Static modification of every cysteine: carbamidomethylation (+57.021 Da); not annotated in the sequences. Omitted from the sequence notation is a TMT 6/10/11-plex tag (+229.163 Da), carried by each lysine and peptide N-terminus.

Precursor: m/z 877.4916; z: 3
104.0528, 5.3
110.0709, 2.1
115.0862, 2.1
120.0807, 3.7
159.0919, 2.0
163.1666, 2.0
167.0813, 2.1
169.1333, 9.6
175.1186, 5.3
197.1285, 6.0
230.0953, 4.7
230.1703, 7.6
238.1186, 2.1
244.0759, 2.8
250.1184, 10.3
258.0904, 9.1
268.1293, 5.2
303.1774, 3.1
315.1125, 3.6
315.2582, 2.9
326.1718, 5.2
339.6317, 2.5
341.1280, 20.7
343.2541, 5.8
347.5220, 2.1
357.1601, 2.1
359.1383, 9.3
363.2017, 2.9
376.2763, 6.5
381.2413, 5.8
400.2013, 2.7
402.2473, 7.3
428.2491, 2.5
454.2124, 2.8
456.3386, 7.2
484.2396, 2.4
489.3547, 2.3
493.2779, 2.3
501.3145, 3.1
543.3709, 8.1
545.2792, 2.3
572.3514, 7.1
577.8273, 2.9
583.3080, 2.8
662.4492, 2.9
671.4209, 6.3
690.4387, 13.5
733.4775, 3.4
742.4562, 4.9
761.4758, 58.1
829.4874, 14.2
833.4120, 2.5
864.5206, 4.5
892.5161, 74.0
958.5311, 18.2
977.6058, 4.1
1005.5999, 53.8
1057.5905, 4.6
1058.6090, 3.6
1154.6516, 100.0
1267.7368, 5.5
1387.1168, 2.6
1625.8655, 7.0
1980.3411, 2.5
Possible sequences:
1) ILSFAMLPCTLPVESAVAVVQR - very strong, 99%
Elemental formula: C116[13C]4H201N28[15N]O32S2
Monoisotopic mass: 2629.4538 Da
Intensity explained: 86%
Bond coverage: 19 of 21
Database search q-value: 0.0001
Source protein: PNPLA domain-containing protein (MMP23B, A0ABI7YDC0)
Fragment assignments: 104.0528 (imm. M) | 120.0807 (imm. F) | 169.1333 (internal PV-CO) | 175.1186 (y1) | 197.1285 (internal PV) | 230.0953 (internal PC-CO) | 230.1703 (cleaved tag) | 258.0904 (internal PC) | 303.1774 (y2) | 315.2582 (a1) | 326.1718 (internal PVE) | 341.1280 (internal PCT-H2O) | 343.2541 (b1) | 359.1383 (internal PCT) | 402.2473 (y3) | 456.3386 (b2) | 484.2396 (internal PVESA) | 501.3145 (y4) | 543.3709 (b3) | 572.3514 (y5) | 577.8273 (y11²⁺) | 583.3080 (internal PVESAV) | 671.4209 (y6) | 690.4387 (b4) | 733.4775 (a5) | 742.4562 (y7) | 761.4758 (b5) | 829.4874 (y8) | 864.5206 (a6) | 892.5161 (b6) | 958.5311 (y9) | 977.6058 (a7) | 1005.5999 (b7) | 1057.5905 (y10) | 1154.6516 (y11) | 1267.7368 (y12) | 1625.8655 (y15)

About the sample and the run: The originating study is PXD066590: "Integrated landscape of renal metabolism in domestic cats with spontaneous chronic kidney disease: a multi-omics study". organism=Felis catus. The protease used was trypsin. Data acquired on Orbitrap Fusion Lumos.